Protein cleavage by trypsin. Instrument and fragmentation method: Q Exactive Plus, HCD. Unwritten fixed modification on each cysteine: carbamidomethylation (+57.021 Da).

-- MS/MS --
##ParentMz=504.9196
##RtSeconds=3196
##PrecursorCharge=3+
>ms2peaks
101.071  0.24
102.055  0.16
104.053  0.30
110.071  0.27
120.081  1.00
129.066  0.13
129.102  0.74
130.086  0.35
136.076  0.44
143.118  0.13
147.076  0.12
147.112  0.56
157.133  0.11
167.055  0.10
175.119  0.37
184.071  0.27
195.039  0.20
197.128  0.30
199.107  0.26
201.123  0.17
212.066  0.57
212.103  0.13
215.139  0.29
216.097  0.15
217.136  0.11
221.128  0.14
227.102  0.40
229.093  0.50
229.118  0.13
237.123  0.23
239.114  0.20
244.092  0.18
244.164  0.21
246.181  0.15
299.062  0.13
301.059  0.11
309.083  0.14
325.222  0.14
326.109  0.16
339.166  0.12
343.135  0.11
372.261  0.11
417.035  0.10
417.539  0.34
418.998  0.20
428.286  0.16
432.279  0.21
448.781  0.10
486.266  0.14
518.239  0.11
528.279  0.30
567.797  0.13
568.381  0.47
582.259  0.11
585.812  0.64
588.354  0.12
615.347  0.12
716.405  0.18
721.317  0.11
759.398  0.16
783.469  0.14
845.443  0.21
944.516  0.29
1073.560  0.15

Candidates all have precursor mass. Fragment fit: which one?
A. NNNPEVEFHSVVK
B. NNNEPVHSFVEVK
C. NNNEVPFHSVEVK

Answer: A
In terms of matched b and y ions, the counts are 10 for A, 7 for B and 6 for C.

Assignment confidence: confident
Ion assignments:
y1+	147.112
y2+	246.181
y4+	432.279
y6+	716.405
y7+	845.443
y8+	944.516
y9+	1073.560
y10++	585.812
b2+	229.093
b3+	343.135
y1-H2O+	129.102
y1-NH3+	130.086
y9-H2O++	528.279
b2-NH3+	212.066
b3-NH3+	326.109
imm. E	102.055
imm. H	110.071
imm. F	120.081